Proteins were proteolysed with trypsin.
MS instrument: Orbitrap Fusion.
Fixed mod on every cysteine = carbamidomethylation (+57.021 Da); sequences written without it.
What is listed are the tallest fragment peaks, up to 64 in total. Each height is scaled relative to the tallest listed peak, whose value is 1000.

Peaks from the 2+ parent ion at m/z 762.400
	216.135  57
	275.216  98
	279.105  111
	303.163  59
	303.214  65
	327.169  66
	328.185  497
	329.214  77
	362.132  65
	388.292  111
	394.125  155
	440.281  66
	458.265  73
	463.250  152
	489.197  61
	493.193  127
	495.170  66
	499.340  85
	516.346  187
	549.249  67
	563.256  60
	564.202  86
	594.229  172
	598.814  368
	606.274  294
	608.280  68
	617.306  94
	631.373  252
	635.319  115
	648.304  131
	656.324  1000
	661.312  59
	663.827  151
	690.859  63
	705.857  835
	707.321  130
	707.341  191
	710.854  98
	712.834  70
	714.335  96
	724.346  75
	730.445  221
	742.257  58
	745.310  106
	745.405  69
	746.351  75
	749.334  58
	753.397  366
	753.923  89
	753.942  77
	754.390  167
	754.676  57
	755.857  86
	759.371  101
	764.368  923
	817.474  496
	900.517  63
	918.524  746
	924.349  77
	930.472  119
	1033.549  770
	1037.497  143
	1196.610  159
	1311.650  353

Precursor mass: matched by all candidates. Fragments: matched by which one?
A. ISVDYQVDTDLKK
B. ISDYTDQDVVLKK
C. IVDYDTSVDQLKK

Chosen: C (IVDYDTSVDQLKK). Counting the matched b and y ions gives 2 for A, 2 for B and 15 for C.

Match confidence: confident
Peak identities: 328.185 = b3 | 388.292 = y3 | 394.125 = internal-DYD | 493.193 = internal-VDYD | 495.170 = internal-DYDT | 516.346 = y4 | 598.814 = y10 2+ | 606.274 = b5 | 631.373 = y5 | 656.324 = y11 2+ | 705.857 = y12 2+ | 707.321 = b6 | 730.445 = y6 | 753.397 = precursor-H2O 2+ | 817.474 = y7 | 900.517 = y8-H2O | 918.524 = y8 | 1033.549 = y9 | 1196.610 = y10 | 1311.650 = y11